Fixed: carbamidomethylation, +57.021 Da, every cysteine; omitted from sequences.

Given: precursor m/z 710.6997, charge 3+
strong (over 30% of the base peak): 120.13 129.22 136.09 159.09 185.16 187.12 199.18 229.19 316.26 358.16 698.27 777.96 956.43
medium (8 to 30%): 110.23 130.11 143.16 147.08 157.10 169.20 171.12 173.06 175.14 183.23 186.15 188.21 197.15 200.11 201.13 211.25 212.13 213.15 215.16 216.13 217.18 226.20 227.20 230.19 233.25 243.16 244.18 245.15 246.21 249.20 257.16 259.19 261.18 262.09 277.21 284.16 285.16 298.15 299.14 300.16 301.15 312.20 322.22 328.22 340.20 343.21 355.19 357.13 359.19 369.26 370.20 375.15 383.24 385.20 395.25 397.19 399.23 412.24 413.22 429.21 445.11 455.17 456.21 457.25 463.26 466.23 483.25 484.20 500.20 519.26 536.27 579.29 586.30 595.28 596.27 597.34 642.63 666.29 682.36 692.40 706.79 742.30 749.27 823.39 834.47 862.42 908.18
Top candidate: SVEFIAAQGVEHLYEVGPGK
Chance of being right: 99%
Modified residues: none
Elemental formula: C97H148N24O30
Theoretical neutral mass: 2129.0793 Da
Mass error: -1.0 ppm
Bond coverage: 11 of 19
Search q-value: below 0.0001
Measured neutral mass: 2129.077 Da
Order not shown by the fragments: S1-V2, A6-H12, P18-G19
Ion assignments:
- 110.23: immonium H
- 120.13: immonium F
- 129.22: y1-H2O
- 136.09: immonium Y
- 147.08: y1
- 159.09: a2
- 187.12: b2
- 229.19: y5++
- 298.15: b3-H2O
- 301.15: y3
- 316.26: b3
- 358.16: y4
- 359.19: y4 13C
- 457.25: y5
- 463.26: b4
- 586.30: y6
- 749.27: y7
- 777.96: y15++
- 834.47: y16++
- 862.42: y8
- 908.18: y17++

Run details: The sample was taken from Salmonella phage SPN3US. Conditions of this sample: material: cells; medium: M9CA medium with glucose. The sample was digested using trypsin. For these measurements the instrument was Orbitrap Fusion Lumos. Expect fragment mass errors of up to 0.5 m/z.